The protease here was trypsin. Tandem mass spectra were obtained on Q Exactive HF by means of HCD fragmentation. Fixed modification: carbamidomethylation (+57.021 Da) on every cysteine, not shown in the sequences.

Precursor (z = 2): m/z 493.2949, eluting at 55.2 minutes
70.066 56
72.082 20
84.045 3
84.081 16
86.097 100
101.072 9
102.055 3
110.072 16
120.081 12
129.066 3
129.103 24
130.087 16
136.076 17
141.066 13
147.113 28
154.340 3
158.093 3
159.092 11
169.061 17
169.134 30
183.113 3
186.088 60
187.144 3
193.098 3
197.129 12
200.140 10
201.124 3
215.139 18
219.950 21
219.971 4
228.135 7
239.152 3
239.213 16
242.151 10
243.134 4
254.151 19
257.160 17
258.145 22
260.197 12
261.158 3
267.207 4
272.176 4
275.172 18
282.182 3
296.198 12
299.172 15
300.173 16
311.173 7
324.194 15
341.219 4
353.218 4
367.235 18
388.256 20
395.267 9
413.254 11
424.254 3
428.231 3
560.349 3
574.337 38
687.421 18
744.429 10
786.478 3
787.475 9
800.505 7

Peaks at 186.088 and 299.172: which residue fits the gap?
The separation is 113.084, consistent with leucine or isoleucine (L/I) at residue mass 113.084.

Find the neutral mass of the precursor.
It comes to 984.575 Da, via (m/z − 1.00728) × 2.

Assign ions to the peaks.
147.113 y1 +K; 275.172 y2 +Q; 388.256 y3 +L; 574.337 y4 +W; 687.421 y5 +L; 800.505 y6 +L; 186.088 b2 +AN; 299.172 b3 +L; 129.103 y1-H2O; 130.087 y1-NH3; 257.160 y2-H2O; 258.145 y2-NH3; 169.061 b2-NH3; 158.093 a2; 200.140 internal NL-CO; 228.135 internal NL; 242.151 internal LQ; 272.176 internal LW-CO; 300.173 internal LW; 341.219 internal NLL; 413.254 internal LLW; 428.231 internal WLQ; 84.045 immonium Q-NH3; 84.081 immonium K-NH3; 86.097 immonium L/I; 101.072 immonium Q; 159.092 immonium W

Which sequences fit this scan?
  ANLLWLQK - 99%

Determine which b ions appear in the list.
b2 and b3.

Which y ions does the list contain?
y1, y2, y3, y4, y5 and y6.